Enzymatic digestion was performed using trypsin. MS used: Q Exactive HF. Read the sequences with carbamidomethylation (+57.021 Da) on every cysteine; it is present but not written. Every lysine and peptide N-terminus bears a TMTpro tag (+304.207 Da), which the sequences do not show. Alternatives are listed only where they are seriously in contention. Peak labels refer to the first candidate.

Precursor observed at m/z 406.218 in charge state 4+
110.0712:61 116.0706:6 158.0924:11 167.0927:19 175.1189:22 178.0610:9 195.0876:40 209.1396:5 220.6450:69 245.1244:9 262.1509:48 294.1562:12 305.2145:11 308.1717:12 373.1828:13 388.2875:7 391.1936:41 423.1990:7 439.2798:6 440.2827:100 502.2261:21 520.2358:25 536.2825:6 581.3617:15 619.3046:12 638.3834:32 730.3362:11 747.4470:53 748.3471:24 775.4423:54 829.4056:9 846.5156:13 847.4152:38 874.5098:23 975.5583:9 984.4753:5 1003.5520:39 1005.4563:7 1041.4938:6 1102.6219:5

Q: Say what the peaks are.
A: imm H at 110.07 | y1-NH3+ at 158.09 | internal GH-CO at 167.09 | y1+ at 175.12 | internal GH at 195.09 | y2-NH3+ at 245.12 | y2+ at 262.15 | internal GHV at 294.16 | intact tag at 305.21 | internal LGH at 308.17 | y3-H2O+ at 373.18 | y3+ at 391.19 | internal GHVE at 423.20 | a1+ at 440.28 | y4-H2O+ at 502.23 | y4+ at 520.24 | b2+ at 581.36 | y5+ at 619.30 | b3+ at 638.38 | y6-H2O+ at 730.34 | a4+ at 747.45 | y6+ at 748.35 | b4+ at 775.44 | y7-H2O+ at 829.41 | a5+ at 846.52 | y7+ at 847.42 | b5+ at 874.51 | a6+ at 975.56 | y8+ at 984.48 | b6+ at 1003.55 | y9+ at 1041.49 | b7+ at 1102.62

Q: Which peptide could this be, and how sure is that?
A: YLGHVEVEESR (near certain, 99%)

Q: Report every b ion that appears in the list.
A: b2, b3, b4, b5, b6 and b7.

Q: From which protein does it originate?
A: Numb-like protein (Numbl, A1L1I3), residues 84 to 94.